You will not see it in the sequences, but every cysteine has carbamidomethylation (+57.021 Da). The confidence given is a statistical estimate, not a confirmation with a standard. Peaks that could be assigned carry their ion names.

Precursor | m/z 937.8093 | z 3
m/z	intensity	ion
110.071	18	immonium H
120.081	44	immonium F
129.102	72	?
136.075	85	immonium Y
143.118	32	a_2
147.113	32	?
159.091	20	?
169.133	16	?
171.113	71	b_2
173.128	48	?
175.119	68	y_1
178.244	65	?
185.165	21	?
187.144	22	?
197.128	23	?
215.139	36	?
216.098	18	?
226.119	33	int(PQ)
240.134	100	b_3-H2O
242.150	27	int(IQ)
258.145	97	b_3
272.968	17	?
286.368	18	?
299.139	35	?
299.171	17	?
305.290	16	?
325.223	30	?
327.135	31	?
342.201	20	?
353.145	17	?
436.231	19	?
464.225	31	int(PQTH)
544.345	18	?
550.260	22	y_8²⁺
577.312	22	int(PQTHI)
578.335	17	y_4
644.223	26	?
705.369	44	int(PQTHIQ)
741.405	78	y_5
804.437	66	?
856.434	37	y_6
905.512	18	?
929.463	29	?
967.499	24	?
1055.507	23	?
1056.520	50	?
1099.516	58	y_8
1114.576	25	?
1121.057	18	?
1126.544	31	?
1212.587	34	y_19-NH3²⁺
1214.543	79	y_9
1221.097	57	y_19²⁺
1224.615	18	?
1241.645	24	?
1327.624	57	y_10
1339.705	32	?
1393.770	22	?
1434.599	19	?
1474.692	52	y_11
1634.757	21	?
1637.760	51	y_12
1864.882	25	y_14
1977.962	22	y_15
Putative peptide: VASIPQTHIQVYFIDNEDYFQKR - firm, 99%
Chemical formula: C129H191N33O38 | Theoretical neutral mass: 2810.4028 Da | Precursor error: +1.2 ppm | Cleavages seen: 14 of 22 | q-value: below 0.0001 | Stretches of unproven order: V1-A2, P5-H8, Q10-V11, N16-E17, F20-K22

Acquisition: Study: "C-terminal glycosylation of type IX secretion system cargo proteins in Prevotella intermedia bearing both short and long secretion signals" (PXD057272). Organism(s): Prevotella intermedia ATCC 25611 = DSM 20706. Recorded for this sample: strain: ATCC 25611; medium: brain-heart infusion and tryptic soy broth with hemin, vitamin K and cysteine; time: 24 h growth. The peptides result from digestion with trypsin. The mass spectrometer was Orbitrap Fusion Lumos.